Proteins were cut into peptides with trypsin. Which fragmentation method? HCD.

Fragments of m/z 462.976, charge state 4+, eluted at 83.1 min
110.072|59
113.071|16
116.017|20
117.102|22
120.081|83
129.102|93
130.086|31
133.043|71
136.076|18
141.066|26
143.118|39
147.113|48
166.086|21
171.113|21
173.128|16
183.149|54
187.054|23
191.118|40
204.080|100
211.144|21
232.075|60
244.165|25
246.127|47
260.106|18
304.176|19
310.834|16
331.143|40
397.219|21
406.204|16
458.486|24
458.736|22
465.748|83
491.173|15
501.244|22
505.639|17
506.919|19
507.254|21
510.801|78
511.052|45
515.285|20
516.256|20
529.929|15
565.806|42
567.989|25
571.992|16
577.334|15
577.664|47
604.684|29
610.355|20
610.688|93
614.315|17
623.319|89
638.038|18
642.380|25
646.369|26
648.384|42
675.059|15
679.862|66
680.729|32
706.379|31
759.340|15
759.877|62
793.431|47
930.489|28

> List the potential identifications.
C(cam)AVC(cam)LDTVHFGRQASK
Posterior probability: 0.99

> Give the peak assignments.
| m/z | ion |
|---|---|
| 110.072 | imm H |
| 120.081 | imm F |
| 129.102 | y1-H2O |
| 130.086 | y1-NH3 |
| 133.043 | a1 |
| 143.118 | int. AV-CO |
| 147.113 | y1 |
| 171.113 | int. AV |
| 204.080 | a2 |
| 232.075 | b2 |
| 260.106 | int. VC(cam) |
| 310.834 | y8(3+) |
| 331.143 | b3 |
| 397.219 | y7(2+) |
| 465.748 | y8(2+) |
| 491.173 | b4 |
| 506.919 | y13(3+) |
| 507.254 | y13(3+) 13C |
| 515.285 | y9(2+) |
| 565.806 | y10(2+) |
| 614.315 | y11-H2O(2+) |
| 623.319 | y11(2+) |
| 679.862 | y12(2+) |
| 759.877 | y13(2+) |
| 793.431 | y7 |
| 930.489 | y8 |

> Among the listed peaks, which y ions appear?
y1, y7, y8, y9, y10, y11, y12 and y13.

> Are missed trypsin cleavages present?
1 found, after R12.

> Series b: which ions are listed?
b2, b3 and b4.

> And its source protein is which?
Citron Rho-interacting kinase (CIT, O14578), residues 1376 to 1391.